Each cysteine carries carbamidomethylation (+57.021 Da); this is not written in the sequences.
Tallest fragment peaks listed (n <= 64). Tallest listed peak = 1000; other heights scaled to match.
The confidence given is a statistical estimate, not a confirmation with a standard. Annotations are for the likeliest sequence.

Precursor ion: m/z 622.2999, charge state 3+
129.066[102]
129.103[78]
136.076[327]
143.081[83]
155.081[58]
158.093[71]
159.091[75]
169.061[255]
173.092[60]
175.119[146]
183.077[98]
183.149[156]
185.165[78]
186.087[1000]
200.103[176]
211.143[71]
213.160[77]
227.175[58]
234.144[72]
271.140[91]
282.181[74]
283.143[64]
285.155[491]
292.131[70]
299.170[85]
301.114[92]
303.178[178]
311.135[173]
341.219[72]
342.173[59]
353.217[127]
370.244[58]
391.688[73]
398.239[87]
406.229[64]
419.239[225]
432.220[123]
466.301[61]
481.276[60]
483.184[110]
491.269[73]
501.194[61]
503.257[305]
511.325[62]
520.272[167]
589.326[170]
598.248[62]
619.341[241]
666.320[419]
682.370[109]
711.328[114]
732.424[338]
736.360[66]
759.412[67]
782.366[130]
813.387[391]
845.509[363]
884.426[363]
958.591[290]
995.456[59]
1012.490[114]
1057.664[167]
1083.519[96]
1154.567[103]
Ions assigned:
ion	m/z
immonium Y	136.076
y1-NH3	158.093
a2	173.092
y1	175.119
b2-H2O	183.077
internal AAQ	271.140
internal PIA	282.181
internal QGD	301.114
y3	303.178
b3-H2O	311.135
internal PIAA	353.217
y4	432.220
internal PIAAQ	481.276
b5-H2O	483.184
b5	501.194
y5	503.257
b6	598.248
y6	666.320
b7	711.328
b8	782.366
y7	813.387
y8	884.426
y9-NH3	995.456
y9	1012.490
y10	1083.519
y11	1154.567
Peptide matches: {"EAQGDPIAAQAFYAEGAR": "almost certain"}
Modified residues: none; Precursor mass error: +1.5 ppm; From protein: Soluble lytic murein transglycosylase SdpA (sdpA, A0A0H3C7P1); Residues: 388-405; Observed mass: 1863.878 Da; Cleavage: one end was not made by the enzyme

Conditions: The sample analysed here came from Caulobacter vibrioides. Conditions of this sample: strain: NA1000 derivative; material: cells; extract: anti-FLAG co-immunoprecipitation after formaldehyde crosslinking. Enzyme: trypsin. The instrument in this experiment was Q Exactive Plus; ions were fragmented by HCD.